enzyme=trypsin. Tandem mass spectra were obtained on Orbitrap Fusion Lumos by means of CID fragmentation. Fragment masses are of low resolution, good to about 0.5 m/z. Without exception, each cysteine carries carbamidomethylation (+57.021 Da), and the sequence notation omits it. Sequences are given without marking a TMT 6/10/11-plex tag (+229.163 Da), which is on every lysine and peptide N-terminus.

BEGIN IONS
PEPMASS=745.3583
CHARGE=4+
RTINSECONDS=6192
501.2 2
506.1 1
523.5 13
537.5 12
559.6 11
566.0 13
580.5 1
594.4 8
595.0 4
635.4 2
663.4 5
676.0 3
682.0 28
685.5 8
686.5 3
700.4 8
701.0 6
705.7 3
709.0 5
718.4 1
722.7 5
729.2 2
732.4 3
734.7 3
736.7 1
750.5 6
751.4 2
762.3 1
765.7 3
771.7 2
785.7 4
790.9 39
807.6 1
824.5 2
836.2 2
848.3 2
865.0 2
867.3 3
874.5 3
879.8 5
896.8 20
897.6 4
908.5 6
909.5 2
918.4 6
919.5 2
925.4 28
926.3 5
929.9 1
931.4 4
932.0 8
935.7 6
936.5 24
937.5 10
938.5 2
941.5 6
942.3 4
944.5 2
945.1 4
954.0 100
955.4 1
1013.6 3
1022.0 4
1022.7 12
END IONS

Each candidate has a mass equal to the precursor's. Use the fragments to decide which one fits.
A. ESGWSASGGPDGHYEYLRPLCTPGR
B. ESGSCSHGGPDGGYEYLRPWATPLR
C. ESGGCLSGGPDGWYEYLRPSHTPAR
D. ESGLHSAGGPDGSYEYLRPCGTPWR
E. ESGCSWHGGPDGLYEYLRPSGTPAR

(E)
How many b and y ions match? 7 for A, 7 for B, 7 for C, 6 for D and 26 for E.

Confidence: secure
Assigned peaks:
501.2  y5
537.5  b7++
559.6  y10++
566.0  b8++ or y15+++
594.4  b9++
663.4  b4
682.0  y19+++
685.5  y7
686.5  y7 isotope
700.4  b11++
732.4  b5-H2O
750.5  b5
751.4  b5 isotope
790.9  y14++
896.8  y16++
925.4  y17++
936.5  b6
937.5  b6 isotope